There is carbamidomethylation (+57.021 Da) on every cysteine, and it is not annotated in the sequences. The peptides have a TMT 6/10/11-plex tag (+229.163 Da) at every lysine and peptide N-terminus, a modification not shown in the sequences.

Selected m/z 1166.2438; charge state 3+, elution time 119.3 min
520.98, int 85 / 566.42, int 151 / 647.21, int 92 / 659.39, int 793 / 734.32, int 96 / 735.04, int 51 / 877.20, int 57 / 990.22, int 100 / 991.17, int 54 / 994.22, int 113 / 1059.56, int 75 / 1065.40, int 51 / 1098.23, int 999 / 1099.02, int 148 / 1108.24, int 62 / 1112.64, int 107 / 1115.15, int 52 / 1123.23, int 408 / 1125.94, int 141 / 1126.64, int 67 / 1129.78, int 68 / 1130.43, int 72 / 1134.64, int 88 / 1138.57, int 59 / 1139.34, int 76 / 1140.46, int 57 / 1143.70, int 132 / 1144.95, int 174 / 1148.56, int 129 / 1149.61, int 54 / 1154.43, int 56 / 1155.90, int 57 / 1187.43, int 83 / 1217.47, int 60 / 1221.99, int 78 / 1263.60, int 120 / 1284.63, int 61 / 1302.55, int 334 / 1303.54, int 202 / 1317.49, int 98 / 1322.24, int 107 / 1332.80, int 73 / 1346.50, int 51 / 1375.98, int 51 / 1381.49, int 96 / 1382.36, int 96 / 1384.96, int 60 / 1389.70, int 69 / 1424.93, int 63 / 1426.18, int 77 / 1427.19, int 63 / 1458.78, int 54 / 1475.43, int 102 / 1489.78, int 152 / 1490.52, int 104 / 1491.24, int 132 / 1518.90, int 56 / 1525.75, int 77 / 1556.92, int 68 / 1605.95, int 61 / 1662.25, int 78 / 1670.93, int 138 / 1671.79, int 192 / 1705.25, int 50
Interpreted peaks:
1098.23: y20 2+
659.39: y12 2+
1302.55: b10
1303.54: b10 isotope
566.42: y10 2+
1475.43: y27 2+
990.22: y18 2+
1317.49: y12
1382.36: y25 2+
734.32: b5
647.21: b4
1187.43: b9
1525.75: y28 2+
1389.70: b11
1556.92: b27 2+
1155.90: y21 2+
Leading candidate: GCTVSPQVEDSEGTIQFDGEGYALVSRPIR
Certainty: 0.90
Modifications: only the fixed ones; Calculated monoisotopic mass: 3495.7143 Da; Precursor error: -1.4 ppm; Explained intensity: 44%; Bond coverage: 11 of 29; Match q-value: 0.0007; Source protein: Laminin subunit alpha-2 (LAMA2, P24043)

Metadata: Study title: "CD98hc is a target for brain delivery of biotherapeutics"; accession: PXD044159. Taxonomy: Homo sapiens. Cleavage enzyme: trypsin. Instrument: Orbitrap Fusion, CID. Fragment m/z values are accurate only to about 0.5.